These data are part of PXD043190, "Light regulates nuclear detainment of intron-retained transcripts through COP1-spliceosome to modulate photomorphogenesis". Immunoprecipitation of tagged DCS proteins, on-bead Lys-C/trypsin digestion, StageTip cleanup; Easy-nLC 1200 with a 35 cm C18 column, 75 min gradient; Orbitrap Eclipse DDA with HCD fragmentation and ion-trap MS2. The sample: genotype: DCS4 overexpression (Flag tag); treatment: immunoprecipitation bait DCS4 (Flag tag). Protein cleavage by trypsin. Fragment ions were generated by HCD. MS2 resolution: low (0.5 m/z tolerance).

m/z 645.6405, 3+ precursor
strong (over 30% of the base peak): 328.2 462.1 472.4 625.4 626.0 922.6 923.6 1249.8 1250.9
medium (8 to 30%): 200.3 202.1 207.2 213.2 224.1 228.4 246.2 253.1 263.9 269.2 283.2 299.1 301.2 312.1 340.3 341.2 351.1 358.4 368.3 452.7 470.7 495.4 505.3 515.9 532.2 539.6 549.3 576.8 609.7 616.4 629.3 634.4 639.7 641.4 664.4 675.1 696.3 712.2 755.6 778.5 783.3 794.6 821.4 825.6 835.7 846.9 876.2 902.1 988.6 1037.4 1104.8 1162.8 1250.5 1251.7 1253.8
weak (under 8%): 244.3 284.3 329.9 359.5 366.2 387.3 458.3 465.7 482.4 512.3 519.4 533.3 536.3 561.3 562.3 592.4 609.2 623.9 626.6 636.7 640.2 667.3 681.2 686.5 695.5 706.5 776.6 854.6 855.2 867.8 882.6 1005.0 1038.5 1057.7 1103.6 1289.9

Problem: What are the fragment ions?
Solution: y11(2+) = 625.4, y11 = 1249.8, y8 = 922.6, y8(2+) = 462.1, y4 = 472.4, y8 M+1 = 923.6, b2 = 202.1, y12(2+) = 675.1, b3 = 301.2, b3-18 = 283.2, y7 = 825.6, parent-18(3+) = 639.7, y10(2+) = 576.8, y3-17 = 358.4, y9(2+) = 519.4, y6-18 = 706.5, b5-18 = 482.4, y5-17 = 592.4, b7 = 686.5, y16(2+) = 867.8, y2-18 = 244.3

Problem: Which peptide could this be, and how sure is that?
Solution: NSVQASVPDDPTDHPLDK (very strong)